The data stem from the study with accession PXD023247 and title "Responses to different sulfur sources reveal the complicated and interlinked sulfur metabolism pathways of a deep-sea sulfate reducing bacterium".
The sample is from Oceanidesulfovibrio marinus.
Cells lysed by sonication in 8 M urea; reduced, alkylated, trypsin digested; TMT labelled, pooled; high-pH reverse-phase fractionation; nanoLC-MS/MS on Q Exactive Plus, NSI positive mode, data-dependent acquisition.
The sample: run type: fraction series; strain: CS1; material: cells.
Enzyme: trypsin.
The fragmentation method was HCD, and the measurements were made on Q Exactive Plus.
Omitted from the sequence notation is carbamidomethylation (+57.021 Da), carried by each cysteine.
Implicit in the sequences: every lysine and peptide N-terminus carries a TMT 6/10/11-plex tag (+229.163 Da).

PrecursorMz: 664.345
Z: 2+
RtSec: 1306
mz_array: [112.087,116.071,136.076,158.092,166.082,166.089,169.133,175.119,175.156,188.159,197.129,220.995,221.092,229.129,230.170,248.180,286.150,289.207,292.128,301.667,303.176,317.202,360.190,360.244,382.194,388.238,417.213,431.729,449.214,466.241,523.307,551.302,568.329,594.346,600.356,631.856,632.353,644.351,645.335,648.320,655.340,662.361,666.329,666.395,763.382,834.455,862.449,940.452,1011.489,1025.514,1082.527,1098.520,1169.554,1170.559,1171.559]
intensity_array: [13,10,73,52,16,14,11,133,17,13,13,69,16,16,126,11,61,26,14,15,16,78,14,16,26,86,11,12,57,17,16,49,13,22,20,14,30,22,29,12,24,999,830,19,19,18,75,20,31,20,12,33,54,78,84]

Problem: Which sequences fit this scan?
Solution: SAYDPVYGAR (confident)

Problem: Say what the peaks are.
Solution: 112.087 Imm-R-17, 136.076 Imm-Y, 158.092 y1-17, 169.133 int. PV-28, 175.119 y1, 197.129 int. PV, 221.092 int. YG, 229.129 y2-17, 230.170 whole tag, 286.150 y3-17, 289.207 a1, 292.128 int. YGA, 303.176 y3, 317.202 b1, 360.190 int. PVY, 360.244 a2, 388.238 b2, 417.213 int. PVYG, 449.214 y4-17, 466.241 y4, 523.307 a3, 551.302 b3, 645.335 y6-17, 648.320 b4-18, 655.340 prec-18(2+), 662.361 y6, 666.329 b4, 763.382 b5, 834.455 a6, 862.449 b6, 940.452 y8, 1011.489 y9, 1025.514 b7, 1082.527 b8

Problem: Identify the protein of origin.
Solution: Chaperone protein ClpB (clpB, A0ABX6NDD3), residues 820 to 829.

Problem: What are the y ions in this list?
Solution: y1, y3, y4, y6, y8 and y9.

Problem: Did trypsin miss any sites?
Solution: No missed sites.

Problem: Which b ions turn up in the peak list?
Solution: b1, b2, b3, b4, b5, b6, b7 and b8.